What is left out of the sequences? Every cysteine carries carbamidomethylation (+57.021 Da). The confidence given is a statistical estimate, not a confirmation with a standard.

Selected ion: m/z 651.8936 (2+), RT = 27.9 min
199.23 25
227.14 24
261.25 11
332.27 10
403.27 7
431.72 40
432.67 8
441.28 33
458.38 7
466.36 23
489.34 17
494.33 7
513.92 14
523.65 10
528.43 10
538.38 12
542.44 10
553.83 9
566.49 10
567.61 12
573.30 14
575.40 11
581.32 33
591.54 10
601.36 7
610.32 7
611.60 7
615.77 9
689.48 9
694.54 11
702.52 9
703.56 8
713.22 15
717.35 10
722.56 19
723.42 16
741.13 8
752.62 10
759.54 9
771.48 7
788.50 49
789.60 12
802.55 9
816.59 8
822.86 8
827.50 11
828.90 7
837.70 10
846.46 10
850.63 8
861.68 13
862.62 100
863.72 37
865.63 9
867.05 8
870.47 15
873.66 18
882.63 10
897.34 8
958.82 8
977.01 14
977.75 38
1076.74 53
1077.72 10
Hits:
1. LIVDPALDPALR[+10.0083], probability 0.99
Precursor mass error: +11.0 ppm; Matched intensity: 49%; Taxon: Mus musculus; Stretches of unproven order: P9-R12
Fragment annotation: a2 199.23, b2 227.14, y8++ 431.72, b4 441.28, y4 466.36, y9++ 489.34, b5 538.38, y5 581.32, b6-H2O 591.54, y6 694.54, b7 722.56, b8 837.70, y8 862.62, y8 13C 863.72, y9 977.75, y10 1076.74, y10 13C 1077.72

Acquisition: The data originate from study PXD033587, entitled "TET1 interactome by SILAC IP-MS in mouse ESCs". Sample source (organism): Mus musculus. Conditions of this sample: material: embryonic stem cells; silac mix: empty vector IP (light) vs Tet1 FLAG IP (heavy). Digestion protease: trypsin. Spectra were acquired by CID fragmentation; the instrument was LTQ Orbitrap Velos. MS2 resolution: low (0.5 m/z tolerance).